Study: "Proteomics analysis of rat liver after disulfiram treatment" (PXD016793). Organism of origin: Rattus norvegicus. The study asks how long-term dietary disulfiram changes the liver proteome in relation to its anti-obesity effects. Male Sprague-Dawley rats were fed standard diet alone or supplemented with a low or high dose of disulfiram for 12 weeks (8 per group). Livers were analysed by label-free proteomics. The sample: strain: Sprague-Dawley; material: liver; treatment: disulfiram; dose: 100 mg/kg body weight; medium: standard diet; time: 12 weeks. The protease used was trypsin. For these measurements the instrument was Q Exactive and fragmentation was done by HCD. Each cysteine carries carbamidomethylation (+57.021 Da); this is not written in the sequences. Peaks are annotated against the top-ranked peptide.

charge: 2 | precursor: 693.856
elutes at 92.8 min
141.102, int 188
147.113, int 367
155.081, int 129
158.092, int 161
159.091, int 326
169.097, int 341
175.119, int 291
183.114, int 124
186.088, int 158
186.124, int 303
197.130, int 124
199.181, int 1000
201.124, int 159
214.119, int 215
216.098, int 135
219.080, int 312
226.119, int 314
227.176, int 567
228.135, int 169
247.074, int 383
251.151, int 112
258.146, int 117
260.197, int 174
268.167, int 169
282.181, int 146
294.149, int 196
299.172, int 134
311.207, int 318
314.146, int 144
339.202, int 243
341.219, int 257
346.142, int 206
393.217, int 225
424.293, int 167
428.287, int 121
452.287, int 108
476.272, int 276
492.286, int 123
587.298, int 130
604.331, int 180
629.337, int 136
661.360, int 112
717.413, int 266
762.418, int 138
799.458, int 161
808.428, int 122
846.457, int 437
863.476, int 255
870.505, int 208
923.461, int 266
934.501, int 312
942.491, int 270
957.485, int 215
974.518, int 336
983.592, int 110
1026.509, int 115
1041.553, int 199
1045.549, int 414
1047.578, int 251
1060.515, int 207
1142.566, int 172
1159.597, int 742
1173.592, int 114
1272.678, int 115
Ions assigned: 175.119 [y1], 604.331 [y5], 661.360 [y6], 808.428 [y7], 923.461 [y8], 1060.515 [y9], 1173.592 [y10], 587.298 [y10 2+], 1272.678 [y11], 214.119 [b2], 158.092 [y1-NH3], 186.124 [a2]
Peptide matches:
#1 NVLHDFGIQSTR - highly likely, 90%
Modified residues: none; Cleavages seen: 8 of 11; Protein match: Glucose-6-phosphatase catalytic subunit 1 (G6pc1, P43428); Location: 6-17; Species: Rattus norvegicus; Observed mass: 1385.697 Da; Residues the ladder does not order: I8-T11